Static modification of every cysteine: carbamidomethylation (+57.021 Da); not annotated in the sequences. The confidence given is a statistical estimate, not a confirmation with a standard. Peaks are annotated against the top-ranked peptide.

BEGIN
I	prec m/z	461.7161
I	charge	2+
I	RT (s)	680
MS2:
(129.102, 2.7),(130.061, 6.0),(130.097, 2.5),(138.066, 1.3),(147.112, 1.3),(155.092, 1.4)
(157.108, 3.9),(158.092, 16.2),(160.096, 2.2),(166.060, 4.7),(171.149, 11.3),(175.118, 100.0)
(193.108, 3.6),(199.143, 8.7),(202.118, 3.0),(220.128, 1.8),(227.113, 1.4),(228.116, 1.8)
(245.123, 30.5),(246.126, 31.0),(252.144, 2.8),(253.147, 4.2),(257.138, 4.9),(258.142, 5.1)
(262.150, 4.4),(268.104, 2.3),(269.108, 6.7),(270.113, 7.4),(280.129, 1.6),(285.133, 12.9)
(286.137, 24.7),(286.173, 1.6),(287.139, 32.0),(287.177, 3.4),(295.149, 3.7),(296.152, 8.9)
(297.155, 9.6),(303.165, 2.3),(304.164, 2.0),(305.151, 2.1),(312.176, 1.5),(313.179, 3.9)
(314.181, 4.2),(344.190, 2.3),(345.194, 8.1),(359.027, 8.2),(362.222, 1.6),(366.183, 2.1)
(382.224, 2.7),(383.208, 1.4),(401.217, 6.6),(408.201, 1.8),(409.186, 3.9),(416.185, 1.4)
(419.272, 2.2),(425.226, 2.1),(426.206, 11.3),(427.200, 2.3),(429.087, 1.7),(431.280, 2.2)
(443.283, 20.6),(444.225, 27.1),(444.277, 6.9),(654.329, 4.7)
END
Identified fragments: y1-H2O at 157.108; y1-NH3 at 158.092; y1 at 175.118; y2-NH3 at 245.123; y2 at 262.150; b2 at 269.108; y3-H2O at 345.194; y6 at 654.329
Candidates, best first: {"HMPGHTSR": "75%"}
Precursor neutral mass: 921.418 Da

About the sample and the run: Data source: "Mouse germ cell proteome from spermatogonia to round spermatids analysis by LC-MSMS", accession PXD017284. Source organism: Mus musculus. Proteins were digested with trypsin. The mass spectrometer used was Q Exactive HF, with HCD as the fragmentation method.